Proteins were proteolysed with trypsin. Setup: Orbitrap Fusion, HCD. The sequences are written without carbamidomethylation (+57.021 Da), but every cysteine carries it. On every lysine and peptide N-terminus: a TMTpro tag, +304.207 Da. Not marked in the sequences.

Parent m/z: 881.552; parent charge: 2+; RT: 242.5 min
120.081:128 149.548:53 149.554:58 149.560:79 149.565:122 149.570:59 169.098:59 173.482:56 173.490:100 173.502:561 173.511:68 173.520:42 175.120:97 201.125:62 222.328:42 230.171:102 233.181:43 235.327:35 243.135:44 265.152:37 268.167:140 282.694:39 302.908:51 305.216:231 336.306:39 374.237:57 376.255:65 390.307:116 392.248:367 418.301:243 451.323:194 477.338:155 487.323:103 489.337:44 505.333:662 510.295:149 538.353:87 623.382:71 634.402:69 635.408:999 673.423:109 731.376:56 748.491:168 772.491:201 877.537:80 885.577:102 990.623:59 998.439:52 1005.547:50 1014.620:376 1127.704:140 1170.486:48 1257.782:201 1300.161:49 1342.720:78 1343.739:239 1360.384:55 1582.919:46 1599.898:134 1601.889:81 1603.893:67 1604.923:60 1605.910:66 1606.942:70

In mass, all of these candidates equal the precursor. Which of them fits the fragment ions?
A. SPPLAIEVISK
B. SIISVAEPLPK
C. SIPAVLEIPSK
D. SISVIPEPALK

SIPAVLEIPSK, choice C. b and y ions matched in the spectrum: 3 for A, 4 for B, 14 for C and 4 for D.

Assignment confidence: firm, 99%
Fragment annotation: [(451.323, "y1"), (538.353, "y2"), (635.408, "y3"), (748.491, "y4"), (877.537, "y5"), (990.623, "y6"), (1257.782, "y9"), (392.248, "b1"), (505.333, "b2"), (673.423, "b4"), (772.491, "b5"), (885.577, "b6"), (1014.620, "b7"), (1127.704, "b8"), (487.323, "b2-H2O"), (477.338, "a2"), (169.098, "int(PA)"), (243.135, "int(LE)"), (268.167, "int(PAV)"), (510.295, "int(PAVLE)"), (623.382, "int(PAVLEI)"), (305.216, "intact tag")]